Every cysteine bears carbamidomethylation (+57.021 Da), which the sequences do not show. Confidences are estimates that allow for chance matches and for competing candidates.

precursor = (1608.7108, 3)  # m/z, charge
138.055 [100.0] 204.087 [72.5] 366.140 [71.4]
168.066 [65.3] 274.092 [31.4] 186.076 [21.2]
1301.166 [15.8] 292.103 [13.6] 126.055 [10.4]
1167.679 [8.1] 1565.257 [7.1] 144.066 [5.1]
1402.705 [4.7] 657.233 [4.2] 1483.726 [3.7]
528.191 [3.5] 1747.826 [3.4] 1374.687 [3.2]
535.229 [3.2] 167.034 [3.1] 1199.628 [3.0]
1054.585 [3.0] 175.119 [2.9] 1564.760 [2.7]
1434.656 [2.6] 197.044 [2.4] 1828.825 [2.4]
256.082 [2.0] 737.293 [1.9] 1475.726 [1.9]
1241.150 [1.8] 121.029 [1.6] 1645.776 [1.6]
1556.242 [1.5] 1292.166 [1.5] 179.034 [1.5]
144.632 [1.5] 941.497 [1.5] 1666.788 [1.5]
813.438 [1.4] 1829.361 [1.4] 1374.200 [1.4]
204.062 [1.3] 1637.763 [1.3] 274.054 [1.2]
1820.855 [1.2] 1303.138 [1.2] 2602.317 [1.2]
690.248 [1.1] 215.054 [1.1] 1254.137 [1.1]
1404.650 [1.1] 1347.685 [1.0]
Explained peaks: 175.119 is y1; 535.229 is y4; 737.293 is y6; 813.438 is b7; 941.497 is b8; 1054.585 is b9; 1167.679 is b10; 138.055 is HexNAc fragment; 144.066 is HexNAc fragment; 168.066 is HexNAc-2H2O; 186.076 is HexNAc-H2O; 204.087 is HexNAc; 274.092 is NeuAc-H2O; 292.103 is NeuAc; 366.140 is HexHexNAc; 528.191 is Hex2HexNAc; 657.233 is HexHexNAcNeuAc; 1199.628 is Y0²⁺; 1301.166 is Y1²⁺; 1374.200 is Y1+Fuc²⁺; 1402.705 is Y2²⁺; 1475.726 is Y2+Fuc²⁺; 1483.726 is Y3²⁺; 1564.760 is Y4²⁺; 1645.776 is Y5²⁺; 1565.257 is Y4²⁺ 13C
Peptide candidates:
- KIESINQQLLPLGN[Glycan:HexNAc5Hex6Fuc1NeuAc1]ISDNMDR as its M+1 isotope, 90%
Mods: an N-glycan of composition HexNAc5Hex6Fuc1NeuAc1 on N14
Calculated monoisotopic mass: 4822.0993 Da
Explained intensity: 89%
Protein's organism: Homo sapiens
Stretches of unproven order: K1-Q7, P11-I15, S16-D17, N18-D20

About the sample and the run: Sample organism: Homo sapiens. The proteins had been digested by trypsin. Recorded on Q Exactive HF.